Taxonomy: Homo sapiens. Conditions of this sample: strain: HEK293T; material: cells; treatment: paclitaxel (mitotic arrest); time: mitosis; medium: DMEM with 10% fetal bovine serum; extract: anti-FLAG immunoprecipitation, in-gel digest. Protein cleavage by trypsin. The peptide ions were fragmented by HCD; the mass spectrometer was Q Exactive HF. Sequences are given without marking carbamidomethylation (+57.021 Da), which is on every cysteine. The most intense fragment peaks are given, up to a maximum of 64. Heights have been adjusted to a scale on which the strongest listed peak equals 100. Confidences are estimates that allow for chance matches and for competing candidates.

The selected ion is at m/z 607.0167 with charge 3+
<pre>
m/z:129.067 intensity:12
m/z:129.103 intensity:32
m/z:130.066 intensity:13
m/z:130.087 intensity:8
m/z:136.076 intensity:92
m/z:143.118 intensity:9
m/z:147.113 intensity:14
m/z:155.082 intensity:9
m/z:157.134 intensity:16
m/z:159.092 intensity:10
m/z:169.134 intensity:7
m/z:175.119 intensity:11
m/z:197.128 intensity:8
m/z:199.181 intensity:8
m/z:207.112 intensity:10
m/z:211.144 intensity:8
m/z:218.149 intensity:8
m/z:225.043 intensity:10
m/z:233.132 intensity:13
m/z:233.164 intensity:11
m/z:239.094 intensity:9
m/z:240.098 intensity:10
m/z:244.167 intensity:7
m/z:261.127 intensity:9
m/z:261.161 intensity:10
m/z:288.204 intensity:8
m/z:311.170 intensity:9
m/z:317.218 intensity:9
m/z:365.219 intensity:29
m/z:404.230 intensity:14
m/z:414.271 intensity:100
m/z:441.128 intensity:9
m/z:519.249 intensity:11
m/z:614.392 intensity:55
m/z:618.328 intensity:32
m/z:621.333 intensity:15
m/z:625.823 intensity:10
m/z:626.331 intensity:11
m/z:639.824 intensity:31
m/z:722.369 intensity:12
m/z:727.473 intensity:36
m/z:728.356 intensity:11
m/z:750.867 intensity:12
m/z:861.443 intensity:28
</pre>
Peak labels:
147.113,y1+ +K
317.218,y3+ +GL
414.271,y4+ +P
614.392,y6+ +SL
727.473,y7+ +L
621.333,b6+
129.103,y1-H2O+
130.087,y1-NH3+
240.098,b2-NH3+
365.219,int PPLG
Peptide: QQPPLGPSSSLLSLPGLK, strong, 90%
Elemental formula: C82H139N21O25
Monoisotopic mass: 1818.0251 Da
Precursor mass error: +1.7 ppm
Backbone bonds with an ion: 6 of 17
Protein's organism: Homo sapiens
Observed mass: 1818.028 Da
Residues whose order the peaks leave open: Q1-G6, P7-L11, S13-L14, G16-L17